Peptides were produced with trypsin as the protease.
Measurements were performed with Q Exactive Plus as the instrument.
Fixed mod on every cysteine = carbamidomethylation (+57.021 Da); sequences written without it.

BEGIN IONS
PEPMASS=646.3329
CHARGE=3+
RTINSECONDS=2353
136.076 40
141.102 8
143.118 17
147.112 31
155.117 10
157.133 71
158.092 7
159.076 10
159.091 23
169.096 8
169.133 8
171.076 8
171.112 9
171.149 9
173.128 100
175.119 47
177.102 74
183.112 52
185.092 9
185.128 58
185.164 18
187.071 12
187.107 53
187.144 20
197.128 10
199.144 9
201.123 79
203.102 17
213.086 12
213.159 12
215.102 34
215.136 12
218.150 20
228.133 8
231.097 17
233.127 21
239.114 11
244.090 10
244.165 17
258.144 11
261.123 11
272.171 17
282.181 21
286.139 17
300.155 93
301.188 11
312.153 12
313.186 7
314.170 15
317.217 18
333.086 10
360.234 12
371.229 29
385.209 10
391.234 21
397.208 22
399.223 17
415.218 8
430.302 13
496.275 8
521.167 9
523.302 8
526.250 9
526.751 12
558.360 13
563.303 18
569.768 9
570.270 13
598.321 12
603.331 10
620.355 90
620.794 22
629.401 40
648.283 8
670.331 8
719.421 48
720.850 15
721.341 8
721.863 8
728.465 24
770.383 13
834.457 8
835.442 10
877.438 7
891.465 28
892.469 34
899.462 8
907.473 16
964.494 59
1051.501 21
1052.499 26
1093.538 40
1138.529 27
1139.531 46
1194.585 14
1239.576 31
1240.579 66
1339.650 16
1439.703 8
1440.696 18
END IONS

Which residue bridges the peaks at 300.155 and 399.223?
That is a gap of 99.068, so it matches valine (V) (residue mass 99.068).

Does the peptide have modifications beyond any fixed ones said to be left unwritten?
No reportable modification.

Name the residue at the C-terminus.
It is arginine (R).

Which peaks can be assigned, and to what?
175.119 is y1 +R, 360.234 is y3 +GK, 523.302 is y4 +Y, 620.355 is y5 +P, 719.421 is y6 +V, 891.465 is y8 +GD, 1051.501 is y9 +C, 526.250 is y9^2, 1138.529 is y10 +S, 569.768 is y10^2, 1239.576 is y11 +T, 1439.703 is y13 +TV, 185.128 is b2 +LA, 300.155 is b3 +D, 399.223 is b4 +V, 158.092 is y1-NH3, 603.331 is y5-NH3, 157.133 is a2, 371.229 is a4, 286.139 is ADV internal, 312.153 is DVP internal, 314.170 is DVV internal, 333.086 is CGD internal, 385.209 is ADVV internal, 415.218 is DVVT internal, 136.076 is Imm-Y, 1052.499 is y9 13C

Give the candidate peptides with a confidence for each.
LADVVTVTSCGDVPYGKR - very high, 99%

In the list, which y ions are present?
y1, y3, y4, y5, y6, y8, y9, y10, y11 and y13.

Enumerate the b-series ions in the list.
b2, b3 and b4.